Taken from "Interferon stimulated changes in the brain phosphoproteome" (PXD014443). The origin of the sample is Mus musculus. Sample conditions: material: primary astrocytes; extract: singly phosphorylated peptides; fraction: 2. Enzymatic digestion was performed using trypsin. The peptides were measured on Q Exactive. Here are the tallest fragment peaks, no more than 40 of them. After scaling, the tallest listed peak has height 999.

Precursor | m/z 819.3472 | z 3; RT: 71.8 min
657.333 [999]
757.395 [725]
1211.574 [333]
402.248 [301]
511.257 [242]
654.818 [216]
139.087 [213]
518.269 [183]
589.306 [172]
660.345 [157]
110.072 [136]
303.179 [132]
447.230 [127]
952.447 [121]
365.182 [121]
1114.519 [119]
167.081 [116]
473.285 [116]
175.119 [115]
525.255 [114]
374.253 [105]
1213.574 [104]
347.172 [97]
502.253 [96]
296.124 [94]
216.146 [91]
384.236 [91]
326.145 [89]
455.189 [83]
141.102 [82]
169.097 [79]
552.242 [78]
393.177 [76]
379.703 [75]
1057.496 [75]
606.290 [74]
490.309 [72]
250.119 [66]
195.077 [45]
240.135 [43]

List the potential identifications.
  [+144.1021]-ASVAS[+79.9663]DPES[+79.9663]PPGGNEPAAASGQR (99%)

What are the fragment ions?
141.102 = int(PA-CO); 169.097 = int(PA); 175.119 = y1; 216.146 = b1; 240.135 = int(PAA); 303.179 = b2; 326.145 = int(PGGN); 374.253 = a3; 384.236 = b3-H2O; 402.248 = b3; 447.230 = y4; 455.189 = int(PGGNE); 473.285 = b4; 518.269 = y5; 552.242 = int(PPGGNE); 589.306 = y6; 606.290 = y13 2+; 654.818 = y14 2+; 657.333 = b6-H3PO4; 660.345 = y7; 757.395 = y8; 1057.496 = y11; 1114.519 = y12; 1211.574 = y13